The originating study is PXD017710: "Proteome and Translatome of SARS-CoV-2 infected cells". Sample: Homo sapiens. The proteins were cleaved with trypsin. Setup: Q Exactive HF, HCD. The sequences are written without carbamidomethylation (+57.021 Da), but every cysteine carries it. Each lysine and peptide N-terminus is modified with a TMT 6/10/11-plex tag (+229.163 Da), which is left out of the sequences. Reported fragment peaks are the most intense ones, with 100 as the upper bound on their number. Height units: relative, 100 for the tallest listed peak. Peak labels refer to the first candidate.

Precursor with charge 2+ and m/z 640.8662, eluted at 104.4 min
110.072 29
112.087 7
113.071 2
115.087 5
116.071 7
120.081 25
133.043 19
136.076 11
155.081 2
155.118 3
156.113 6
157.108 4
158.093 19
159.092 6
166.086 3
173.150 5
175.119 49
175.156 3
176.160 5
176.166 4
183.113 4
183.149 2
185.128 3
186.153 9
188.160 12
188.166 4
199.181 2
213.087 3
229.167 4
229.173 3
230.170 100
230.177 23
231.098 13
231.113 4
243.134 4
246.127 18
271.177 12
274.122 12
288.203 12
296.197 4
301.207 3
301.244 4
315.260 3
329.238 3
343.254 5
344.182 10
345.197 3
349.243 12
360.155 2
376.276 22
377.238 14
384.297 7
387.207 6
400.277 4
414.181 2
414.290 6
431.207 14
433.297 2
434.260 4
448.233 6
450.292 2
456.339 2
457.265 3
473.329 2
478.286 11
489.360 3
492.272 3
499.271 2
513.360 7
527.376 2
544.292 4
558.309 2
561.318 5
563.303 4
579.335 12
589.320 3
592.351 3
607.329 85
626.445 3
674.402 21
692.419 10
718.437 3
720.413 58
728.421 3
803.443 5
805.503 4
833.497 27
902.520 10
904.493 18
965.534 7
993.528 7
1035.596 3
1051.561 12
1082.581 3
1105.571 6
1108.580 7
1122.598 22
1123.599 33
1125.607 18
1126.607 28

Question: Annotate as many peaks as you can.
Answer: y(1) = 175.119, y(2) = 288.203, y(3) = 448.233, y(4) = 561.318, y(5) = 674.402, y(6) = 803.443, y(7) = 904.493, b(1) = 377.238, b(2) = 478.286, b(3) = 607.329, b(4) = 720.413, b(5) = 833.497, b(6) = 993.528, y(1)-H2O = 157.108, y(1)-NH3 = 158.093, y(2)-NH3 = 271.177, y(3)-NH3 = 431.207, y(4)-NH3 = 544.292, b(3)-H2O = 589.320, a(1) = 349.243, a(2) = 450.292, a(3) = 579.335, a(4) = 692.419, a(5) = 805.503, a(6) = 965.534, int. TE-H2O = 213.087, int. TE = 231.098, int. EI = 243.134, int. LC-CO = 246.127, int. LC = 274.122, int. TEI = 344.182, int. ILC = 387.207, int. TEIL = 457.265, imm R-NH3 = 112.087, imm F = 120.081, imm C(cam) = 133.043, tag ion = 230.170

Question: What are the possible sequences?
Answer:
- FTEILCLR - very strong, 99%

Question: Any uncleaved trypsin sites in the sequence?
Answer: None.

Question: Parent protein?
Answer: Annexin A3 (ANXA3, P12429), residues 197 to 204.